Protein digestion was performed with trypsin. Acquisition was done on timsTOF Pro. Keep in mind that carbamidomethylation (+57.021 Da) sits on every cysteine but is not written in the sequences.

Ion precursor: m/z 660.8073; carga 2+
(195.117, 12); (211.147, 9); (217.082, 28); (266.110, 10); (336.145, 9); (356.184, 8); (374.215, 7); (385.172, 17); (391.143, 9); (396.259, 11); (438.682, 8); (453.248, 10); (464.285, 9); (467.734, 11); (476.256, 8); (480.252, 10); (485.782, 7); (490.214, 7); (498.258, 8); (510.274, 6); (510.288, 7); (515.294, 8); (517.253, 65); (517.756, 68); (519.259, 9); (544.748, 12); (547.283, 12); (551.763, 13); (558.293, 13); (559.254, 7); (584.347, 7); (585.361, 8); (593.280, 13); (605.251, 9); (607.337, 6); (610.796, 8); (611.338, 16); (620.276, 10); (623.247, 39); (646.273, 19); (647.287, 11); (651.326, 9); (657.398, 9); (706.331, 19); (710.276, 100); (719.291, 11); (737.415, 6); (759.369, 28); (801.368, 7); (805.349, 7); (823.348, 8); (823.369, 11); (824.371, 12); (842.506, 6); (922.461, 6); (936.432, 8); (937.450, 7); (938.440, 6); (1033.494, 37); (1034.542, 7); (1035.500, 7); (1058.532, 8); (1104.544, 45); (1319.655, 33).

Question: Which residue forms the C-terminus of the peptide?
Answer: Arginine (R).

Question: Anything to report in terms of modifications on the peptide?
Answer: Yes, the peptide is modified: oxidation on M11.

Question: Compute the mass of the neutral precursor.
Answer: Subtract 1.00728 from the m/z and multiply the result by 2: 1319.600 Da.

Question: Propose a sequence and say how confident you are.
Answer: TDAPLLSGDEM[Oxidation]R - 99%

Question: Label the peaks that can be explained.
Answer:
217.082: b2
385.172: b4
480.252: b5-H2O
498.258: b5
517.253: y9^2+
517.756: y9^2+ 13C
611.338: b6
623.247: y5
710.276: y6
759.369: y7-CH4SO
805.349: y7-H2O
823.369: y7
824.371: y7 13C
936.432: y8
1033.494: y9
1104.544: y10

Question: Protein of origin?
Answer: 5-hydroxyisourate hydrolase (BruAb1_0530, Q57EL5), residues 47 to 58.

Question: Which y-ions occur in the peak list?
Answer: y5, y6, y7, y8, y9 and y10.

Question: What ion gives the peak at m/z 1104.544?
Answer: m/z 1104.544 represents y10, namely the last 10 residues (APLLSGDEMR), charge 1+.